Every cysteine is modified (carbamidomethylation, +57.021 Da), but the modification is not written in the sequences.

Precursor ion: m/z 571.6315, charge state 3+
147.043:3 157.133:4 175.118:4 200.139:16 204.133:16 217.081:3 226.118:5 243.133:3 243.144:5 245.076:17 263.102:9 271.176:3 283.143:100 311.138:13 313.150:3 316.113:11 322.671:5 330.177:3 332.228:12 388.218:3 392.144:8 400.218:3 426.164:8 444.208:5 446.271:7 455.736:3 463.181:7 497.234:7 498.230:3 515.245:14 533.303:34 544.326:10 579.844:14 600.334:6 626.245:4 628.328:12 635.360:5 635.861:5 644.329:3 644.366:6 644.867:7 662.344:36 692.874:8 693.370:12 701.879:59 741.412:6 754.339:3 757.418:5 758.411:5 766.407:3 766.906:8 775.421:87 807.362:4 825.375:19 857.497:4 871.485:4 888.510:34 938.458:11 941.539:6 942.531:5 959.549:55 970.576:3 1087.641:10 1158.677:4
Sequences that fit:
1. YFDEAKAILESNKGK (very strong)
Modifications: none
Formula: C77H121N19O25
Precursor mass error: -3.2 ppm
Explained intensity: 90%
Bonds covered: 12 of 14
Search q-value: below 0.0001
Source protein: Zinc metalloprotease (Fjoh_1159, A5FKS9)
Location: 251-265
Species: Flavobacterium johnsoniae
Observed mass: 1711.873 Da
Fragment matches:
200.14	internal-AK
204.13	y2+
217.08	internal-ES
243.13	internal-LE
243.14	internal-NK
245.08	internal-DE
263.10	internal-FD
271.18	internal-AKA
283.14	a2+
311.14	b2+
316.11	internal-DEA
322.67	y6-H2O++
330.18	internal-SNK
332.23	y3+
388.22	y7++
392.14	internal-FDE
400.22	internal-EAKA
426.16	b3+
444.21	internal-DEAK
446.27	y4+
463.18	internal-FDEA
533.30	y5+
544.33	y10++
579.84	y11++
626.25	b5+
635.36	y12-H2O++
635.86	y12-H2O++ iso1
644.33	y6-H2O+
644.37	y12++
644.87	y12++ iso1
662.34	y6+
692.87	y13-H2O++
693.37	y13-NH3++
701.88	y13++
754.34	b6+
757.42	y7-H2O+
766.41	y14-H2O++
766.91	y14-NH3++
775.42	y7+
807.36	b7-H2O+
825.38	b7+
871.49	y8-NH3+
888.51	y8+
938.46	b8+
941.54	y9-H2O+
942.53	y9-NH3+
959.55	y9+
1087.64	y10+
1158.68	y11+

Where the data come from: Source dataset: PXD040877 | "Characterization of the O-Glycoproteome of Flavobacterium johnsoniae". The sample was obtained from Flavobacterium johnsoniae UW101. Sample details: strain: UW101; extract: SDS-PAGE gel bands, trypsin digest. Protein digestion was performed with trypsin. Note that the instrument was Orbitrap Fusion Lumos.